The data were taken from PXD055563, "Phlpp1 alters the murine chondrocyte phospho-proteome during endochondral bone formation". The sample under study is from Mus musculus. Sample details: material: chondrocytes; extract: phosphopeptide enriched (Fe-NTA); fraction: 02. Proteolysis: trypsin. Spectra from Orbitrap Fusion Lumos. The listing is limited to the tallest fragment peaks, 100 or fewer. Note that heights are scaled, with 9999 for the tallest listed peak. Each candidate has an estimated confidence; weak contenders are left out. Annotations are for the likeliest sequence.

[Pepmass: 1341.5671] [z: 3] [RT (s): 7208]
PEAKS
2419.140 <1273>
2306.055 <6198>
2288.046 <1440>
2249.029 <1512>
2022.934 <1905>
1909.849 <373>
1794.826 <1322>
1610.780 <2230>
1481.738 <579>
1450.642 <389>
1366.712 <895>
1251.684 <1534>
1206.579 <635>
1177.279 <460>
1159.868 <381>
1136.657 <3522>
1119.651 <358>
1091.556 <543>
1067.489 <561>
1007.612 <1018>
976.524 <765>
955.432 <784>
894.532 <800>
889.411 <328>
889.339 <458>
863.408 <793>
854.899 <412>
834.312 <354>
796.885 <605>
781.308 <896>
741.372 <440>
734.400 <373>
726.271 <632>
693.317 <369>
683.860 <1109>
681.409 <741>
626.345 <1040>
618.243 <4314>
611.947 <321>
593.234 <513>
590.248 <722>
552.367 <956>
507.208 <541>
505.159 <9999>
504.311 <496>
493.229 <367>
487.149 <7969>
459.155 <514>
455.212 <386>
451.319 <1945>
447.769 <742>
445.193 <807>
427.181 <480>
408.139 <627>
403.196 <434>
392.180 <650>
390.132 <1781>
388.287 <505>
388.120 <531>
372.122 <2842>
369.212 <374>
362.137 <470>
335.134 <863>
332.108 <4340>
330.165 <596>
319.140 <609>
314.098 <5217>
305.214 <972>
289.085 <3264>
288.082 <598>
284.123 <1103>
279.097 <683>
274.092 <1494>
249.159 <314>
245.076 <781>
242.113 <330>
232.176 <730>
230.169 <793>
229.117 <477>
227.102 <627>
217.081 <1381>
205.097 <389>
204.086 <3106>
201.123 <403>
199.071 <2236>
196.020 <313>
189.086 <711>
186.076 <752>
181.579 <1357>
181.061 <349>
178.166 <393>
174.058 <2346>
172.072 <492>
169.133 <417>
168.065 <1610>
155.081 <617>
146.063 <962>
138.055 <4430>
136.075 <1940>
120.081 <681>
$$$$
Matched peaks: y(1) 451.319, y(2) 552.367, y(3) 681.409, y(5) 894.532, y(5) 2+ 447.769, y(6) 1007.612, y(6) 2+ 504.311, y(7) 1136.657, y(8) 1251.684, y(8) 2+ 626.345, y(9) 1366.712, y(9) 2+ 683.860, y(10) 1481.738, y(10) 2+ 741.372, y(11) 1610.780, y(12) 2+ 863.408, b(1) 174.058, b(2) 289.085, b(3) 390.132, b(4) 505.159, b(5) 618.243, b(6) 781.308, y(11)-H2O 2+ 796.885, y(12)-NH3 2+ 854.899, y(13)-H3PO4 1794.826, y(14)-H3PO4 1909.849, y(14)-H3PO4 2+ 955.432, y(15)-H3PO4 2022.934, y(17)-H3PO4 2249.029, y(18)-H3PO4 2306.055, y(19)-H3PO4 2419.140, b(3)-H2O 372.122, b(4)-H2O 487.149, a(1) 146.063, a(3) 362.137, a(5) 590.248, int GP 155.081, int GN 172.072, int DT-CO 189.086, int DT-H2O 199.071, int DL-CO 201.123, int FG 205.097, int DT 217.081, int PE 227.102, int DL 229.117, int DE 245.076, int YD 279.097, int GPE 284.123, int DTD-H2O 314.098, int FGN 319.140, int TDL 330.165, int DTD 332.108, int GNY 335.134, int DLY 392.180, int YDE 408.139, int DTDL 445.193, int PELD 455.212, int TDLY 493.229, int DLYD 507.208, imm. F 120.081, imm. Y 136.075, intact tag 305.214
First choice: (+42.01)-MDTDLYDEFGNYIGPELDS(+79.97)DEDDDELGRETK(+304.21)
Estimated confidence: very strong, 99%
Formula: C161[13C]7H250N37[15N]2O71PS | Bond coverage: 17 of 30 | Source protein: 116 kDa U5 small nuclear ribonucleoprotein component (Eftud2, O08810) | Residues: 1-31 | Neutral mass: 4021.679 Da | Stretches of unproven order: D7-S19, G27-R28